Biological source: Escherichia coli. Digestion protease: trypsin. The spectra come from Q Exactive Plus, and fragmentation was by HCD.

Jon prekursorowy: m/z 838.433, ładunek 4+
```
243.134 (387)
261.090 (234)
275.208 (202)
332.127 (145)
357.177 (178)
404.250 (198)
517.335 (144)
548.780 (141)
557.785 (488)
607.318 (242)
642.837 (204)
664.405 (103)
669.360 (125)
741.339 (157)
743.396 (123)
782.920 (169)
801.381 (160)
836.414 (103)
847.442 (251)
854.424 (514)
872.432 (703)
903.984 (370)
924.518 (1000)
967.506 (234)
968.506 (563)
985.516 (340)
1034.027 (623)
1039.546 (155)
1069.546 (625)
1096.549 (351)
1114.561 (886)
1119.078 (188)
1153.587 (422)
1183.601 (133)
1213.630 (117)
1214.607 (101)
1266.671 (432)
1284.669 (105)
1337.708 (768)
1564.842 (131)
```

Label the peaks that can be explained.
275.208  y2
404.250  y3
517.335  y4
664.405  y5
924.518  y7
1039.546  y8
1153.587  y9
1266.671  y10
1337.708  y11
669.360  y11 2+
1564.842  y13
782.920  y13 2+
847.442  y14 2+
903.984  y15 2+
968.506  y16 2+
1034.027  y17 2+
1069.546  y18 2+
1119.078  y19 2+
1183.601  y20 2+
243.134  b2
872.432  b8
985.516  b9
1114.561  b10
557.785  b10 2+
1213.630  b11
607.318  b11 2+
1284.669  b12
642.837  b12 2+
741.339  b7-H2O
854.424  b8-H2O
967.506  b9-H2O
1096.549  b10-H2O
548.780  b10-H2O 2+
261.090  int ME
332.127  int AME
357.177  int LEN

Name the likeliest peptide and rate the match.
ELGTKDDLLEVAMELENIALNDPYFIEKK
Confidence in the match: 99%

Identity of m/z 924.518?
The annotation at m/z 924.518 is y7, which stands for the last 7 residues (PYFIEKK), charge 1+.

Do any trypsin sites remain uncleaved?
2, C-terminal to K5 and K28.